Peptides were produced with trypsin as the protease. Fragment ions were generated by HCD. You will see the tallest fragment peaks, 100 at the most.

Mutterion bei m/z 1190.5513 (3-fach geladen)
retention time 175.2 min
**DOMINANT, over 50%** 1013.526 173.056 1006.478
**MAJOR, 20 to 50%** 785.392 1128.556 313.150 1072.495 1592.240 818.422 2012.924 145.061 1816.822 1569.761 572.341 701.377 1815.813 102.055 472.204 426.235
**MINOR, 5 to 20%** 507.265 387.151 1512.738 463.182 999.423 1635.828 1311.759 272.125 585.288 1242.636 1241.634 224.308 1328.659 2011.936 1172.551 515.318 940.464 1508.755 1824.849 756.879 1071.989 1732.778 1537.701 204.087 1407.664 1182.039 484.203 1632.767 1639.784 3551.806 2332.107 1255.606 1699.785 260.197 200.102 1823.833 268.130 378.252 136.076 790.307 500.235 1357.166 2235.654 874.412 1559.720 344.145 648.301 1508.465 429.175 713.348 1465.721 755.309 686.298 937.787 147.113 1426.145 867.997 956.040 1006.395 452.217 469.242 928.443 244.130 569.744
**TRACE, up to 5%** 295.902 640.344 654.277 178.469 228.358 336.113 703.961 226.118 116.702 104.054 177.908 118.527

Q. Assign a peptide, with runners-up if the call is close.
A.
* [+43.0058]-EVDPSTGELQSLQMPESEGPSSLDPSQEGPTGLK - 99%

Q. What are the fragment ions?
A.
| m/z | ion |
|---|---|
| 102.055 | Imm-E |
| 104.054 | Imm-M |
| 145.061 | a1 |
| 147.113 | y1 |
| 173.056 | b1 |
| 244.130 | a2 |
| 260.197 | y2 |
| 272.125 | b2 |
| 313.150 | PSQ internal |
| 387.151 | b3 |
| 472.204 | PSTGE internal |
| 484.203 | b4 |
| 500.235 | PSSLD internal |
| 507.265 | y10²⁺ |
| 515.318 | y5 |
| 572.341 | y6 |
| 585.288 | PSTGEL internal |
| 654.277 | b6-H2O |
| 701.377 | y7 |
| 756.879 | y15²⁺ |
| 785.392 | y16²⁺ |
| 1006.478 | y20²⁺ |
| 1013.526 | y10 |
| 1071.989 | y21²⁺ |
| 1128.556 | y11 |
| 1241.634 | y12 |
| 1242.636 | y12 13C |
| 1328.659 | y13 |
| 1512.738 | y15 |
| 1569.761 | y16 |
| 1592.240 | y31²⁺ |
| 2011.936 | y20 |

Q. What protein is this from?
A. Sequestosome-1 (SQSTM1, Q13501), residues 345 to 378.

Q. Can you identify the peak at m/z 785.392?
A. m/z 785.392, ion y16²⁺, the last 16 residues (GPSSLDPSQEGPTGLK), charge 2+.

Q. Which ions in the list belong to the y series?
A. y1, y2, y5, y6, y7, y10, y11, y12, y13, y15, y16, y20, y21 and y31.

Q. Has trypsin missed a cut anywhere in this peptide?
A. No site was missed.